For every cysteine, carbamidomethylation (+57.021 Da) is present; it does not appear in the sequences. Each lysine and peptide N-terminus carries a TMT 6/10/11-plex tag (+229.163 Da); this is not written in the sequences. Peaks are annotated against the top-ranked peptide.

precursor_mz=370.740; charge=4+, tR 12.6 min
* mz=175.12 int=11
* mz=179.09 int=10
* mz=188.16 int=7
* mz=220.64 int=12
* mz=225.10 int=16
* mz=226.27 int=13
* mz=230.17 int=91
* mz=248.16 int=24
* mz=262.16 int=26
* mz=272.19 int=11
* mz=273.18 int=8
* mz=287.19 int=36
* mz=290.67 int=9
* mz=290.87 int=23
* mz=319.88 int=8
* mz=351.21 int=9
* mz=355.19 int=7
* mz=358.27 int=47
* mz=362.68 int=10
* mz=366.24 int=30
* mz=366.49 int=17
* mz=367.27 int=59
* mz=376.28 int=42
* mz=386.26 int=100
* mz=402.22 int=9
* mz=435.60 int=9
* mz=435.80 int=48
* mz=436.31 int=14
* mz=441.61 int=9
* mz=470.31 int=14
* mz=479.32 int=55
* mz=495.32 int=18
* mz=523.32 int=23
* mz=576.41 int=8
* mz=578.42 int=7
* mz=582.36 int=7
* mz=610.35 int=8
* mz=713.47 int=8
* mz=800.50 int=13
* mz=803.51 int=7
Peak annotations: y1 +K = 376.28, y2^2 +K = 367.27, y3^2 +H = 435.80, y3^3 = 290.87, y4^2 +S = 479.32, y4^3 = 319.88, b1 +G = 287.19, b2 +V = 386.26, b3 +H = 523.32, b3^2 = 262.16, b4 +S = 610.35, y4-18^2 = 470.31, a2 = 358.27, a3 = 495.32, a4 = 582.36, p-18^4 = 366.24, int HS = 225.10, whole tag = 230.17, p-18^4 13C = 366.49
Proposed peptide: GVHSHKK [near certain, 99%]
Mods: only the fixed ones
Calculated mass: 1478.9290 Da
Bond coverage: 6 of 6
Protein match: Large ribosomal subunit protein uL23 (RPL23A, P62750)
Organism: Homo sapiens
Measured neutral mass: 1478.931 Da

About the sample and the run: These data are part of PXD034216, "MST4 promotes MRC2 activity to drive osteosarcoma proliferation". Sampled organism(s): Homo sapiens. Recorded for this sample: strain: SaOS-2; material: osteosarcoma cells; tmt mix: MST4 overexpression and empty vector control, three replicates each. The protein sample was treated with trypsin for digestion. The mass spectrometer used was Orbitrap Fusion, with HCD as the fragmentation method.